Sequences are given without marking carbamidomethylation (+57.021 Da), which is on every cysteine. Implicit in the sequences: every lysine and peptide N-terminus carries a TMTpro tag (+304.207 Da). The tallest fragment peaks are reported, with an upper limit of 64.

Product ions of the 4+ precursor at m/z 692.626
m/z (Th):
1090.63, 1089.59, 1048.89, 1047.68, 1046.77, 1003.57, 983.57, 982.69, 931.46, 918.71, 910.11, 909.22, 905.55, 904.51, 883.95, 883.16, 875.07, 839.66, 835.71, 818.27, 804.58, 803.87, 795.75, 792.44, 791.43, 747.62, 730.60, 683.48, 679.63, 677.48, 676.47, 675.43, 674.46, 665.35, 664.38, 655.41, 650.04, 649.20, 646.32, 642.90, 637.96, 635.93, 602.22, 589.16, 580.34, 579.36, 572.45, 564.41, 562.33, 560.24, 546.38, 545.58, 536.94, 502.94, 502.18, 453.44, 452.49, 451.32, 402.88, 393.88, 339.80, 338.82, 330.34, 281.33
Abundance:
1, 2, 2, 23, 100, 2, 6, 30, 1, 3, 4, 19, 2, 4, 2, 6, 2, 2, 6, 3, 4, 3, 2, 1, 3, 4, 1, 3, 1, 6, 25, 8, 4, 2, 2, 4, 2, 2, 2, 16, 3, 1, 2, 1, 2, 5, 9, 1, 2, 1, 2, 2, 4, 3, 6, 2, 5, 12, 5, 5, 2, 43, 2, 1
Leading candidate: ELN(deam)ELVSAIEEHFFQPQK
Est. probability: 95%
Mods: deamidation on N3 | Formula: C114[13C]14H197N25[15N]4O38 | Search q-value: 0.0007 | Protein: Phosphopentomutase (PGM2, Q96G03) | Residues the ladder does not order: E1-E4, S7-A8, E10-F13
Fragment annotation: 1046.77 b15²⁺, 338.82 y3²⁺, 982.69 b14²⁺, 676.47 y3, 909.22 b13²⁺, 451.32 y1, 572.45 b8-H2O²⁺, 883.16 y12²⁺, 677.48 y3 iso1, 579.36 y2, 402.88 y4²⁺, 452.49 y1 iso1, 804.58 y4, 904.51 b5, 747.62 y9²⁺, 791.43 b4, 803.87 y10²⁺, 637.96 b9²⁺, 562.33 y2-NH3, 580.34 y2 iso1, 905.55 b5 iso1, 792.44 b4 iso1

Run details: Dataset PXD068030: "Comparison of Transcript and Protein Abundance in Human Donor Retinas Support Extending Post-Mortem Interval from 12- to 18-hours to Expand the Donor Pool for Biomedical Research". Sample origin: Homo sapiens. The study tested whether extending the post-mortem interval from 12 to 18 hours changes transcript and protein abundance in human donor retinas. Paired eyes from 7 donors were used: the right eye retina was preserved at 12 hours and the left eye at 18 hours. Proteins were measured by TMTpro 16-plex quantitative proteomics, with all samples in one multiplex split into high-pH fractions. Sample conditions: material: retina (macular punch inferior to fovea); mixed in multiplex: post-mortem interval 12 h and 18 h, 7 donors; fraction: high pH fraction 29% acetonitrile. The protease used was trypsin. Which instrument and fragmentation? Orbitrap Eclipse and CID. The fragment scans are low resolution (about ±0.5 m/z).